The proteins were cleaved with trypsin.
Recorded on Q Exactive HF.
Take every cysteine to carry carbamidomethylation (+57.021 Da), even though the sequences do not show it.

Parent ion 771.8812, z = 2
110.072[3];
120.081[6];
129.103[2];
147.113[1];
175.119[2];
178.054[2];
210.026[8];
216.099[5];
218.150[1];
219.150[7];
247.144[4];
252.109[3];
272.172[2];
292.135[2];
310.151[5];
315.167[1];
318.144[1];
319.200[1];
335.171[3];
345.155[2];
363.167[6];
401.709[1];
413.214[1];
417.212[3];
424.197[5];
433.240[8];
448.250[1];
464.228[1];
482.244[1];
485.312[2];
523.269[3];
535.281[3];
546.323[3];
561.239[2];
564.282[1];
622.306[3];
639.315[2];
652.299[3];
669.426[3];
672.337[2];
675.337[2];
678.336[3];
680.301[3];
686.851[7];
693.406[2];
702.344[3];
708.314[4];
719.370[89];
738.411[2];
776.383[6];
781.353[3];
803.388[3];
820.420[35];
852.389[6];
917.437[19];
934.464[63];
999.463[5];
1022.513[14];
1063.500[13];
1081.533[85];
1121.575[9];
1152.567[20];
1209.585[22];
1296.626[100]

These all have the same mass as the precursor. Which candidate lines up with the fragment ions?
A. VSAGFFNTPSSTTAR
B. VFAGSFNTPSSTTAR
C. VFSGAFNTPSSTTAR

The answer is C. Matched b and y ions per candidate: 9 for A, 10 for B and 12 for C.

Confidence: near certain
Interpreted peaks: 175.119 is y1, 448.250 is y4, 535.281 is y5, 622.306 is y6, 719.370 is y7, 820.420 is y8, 934.464 is y9, 1081.533 is y10, 1152.567 is y11, 1209.585 is y12, 1296.626 is y13, 247.144 is b2, 702.344 is y7-NH3, 803.388 is y8-NH3, 401.709 is y8-H2O²⁺, 917.437 is y9-NH3, 219.150 is a2, 216.099 is int(NT), 345.155 is int(FNT-H2O), 363.167 is int(FNT), 120.081 is imm(F)